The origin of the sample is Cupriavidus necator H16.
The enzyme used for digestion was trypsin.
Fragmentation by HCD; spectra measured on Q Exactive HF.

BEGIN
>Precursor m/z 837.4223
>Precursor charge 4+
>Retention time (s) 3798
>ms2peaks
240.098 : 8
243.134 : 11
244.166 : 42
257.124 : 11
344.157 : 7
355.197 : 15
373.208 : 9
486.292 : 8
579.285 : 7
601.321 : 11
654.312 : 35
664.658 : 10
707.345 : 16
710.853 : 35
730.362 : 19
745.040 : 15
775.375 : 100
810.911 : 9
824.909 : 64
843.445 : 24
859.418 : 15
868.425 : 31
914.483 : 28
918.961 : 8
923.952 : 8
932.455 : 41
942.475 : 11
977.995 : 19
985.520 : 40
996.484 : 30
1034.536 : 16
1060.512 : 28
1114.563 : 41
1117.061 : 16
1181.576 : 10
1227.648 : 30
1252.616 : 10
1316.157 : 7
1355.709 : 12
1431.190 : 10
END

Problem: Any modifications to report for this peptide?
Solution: Negative.

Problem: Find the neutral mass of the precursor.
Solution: The expression (m/z − 1.00728) × 4 evaluates to 3345.660 Da.

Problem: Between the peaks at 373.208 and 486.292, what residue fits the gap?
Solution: The gap comes to 113.084. The residue that fits is leucine or isoleucine (L/I), residue mass 113.084.

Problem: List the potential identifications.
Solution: RFDRVEASSMGALEVSQQQLEAALEDLEPK (confidence 0.99)

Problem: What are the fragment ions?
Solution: internal-LE at 243.134, y(2)+ at 244.166, internal-QQ at 257.124, internal-SQQ at 344.157, y(3)-H2O+ at 355.197, y(3)+ at 373.208, y(4)+ at 486.292, b(16)+++ at 579.285, y(5)+ at 601.321, b(12)++ at 654.312, b(18)+++ at 664.658, b(19)+++ at 707.345, b(13)++ at 710.853, y(6)+ at 730.362, b(20)+++ at 745.040, b(14)++ at 775.375, b(15)++ at 824.909, y(7)+ at 843.445, b(16)-H2O++ at 859.418, b(16)++ at 868.425, y(8)+ at 914.483, b(17)++ at 932.455, y(9)+ at 985.520, b(18)++ at 996.484, b(19)++ at 1060.512, y(10)+ at 1114.563, b(20)++ at 1117.061, b(21)++ at 1181.576, y(11)+ at 1227.648, b(23)++ at 1252.616, y(12)+ at 1355.709, b(26)++ at 1431.190

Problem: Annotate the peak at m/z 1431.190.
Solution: m/z 1431.190: b(26)++, the first 26 residues (RFDRVEASSMGALEVSQQQLEAALED), charge 2+.

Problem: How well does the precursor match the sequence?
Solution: Theory gives m/z 837.4200; the error is then +2.7 ppm.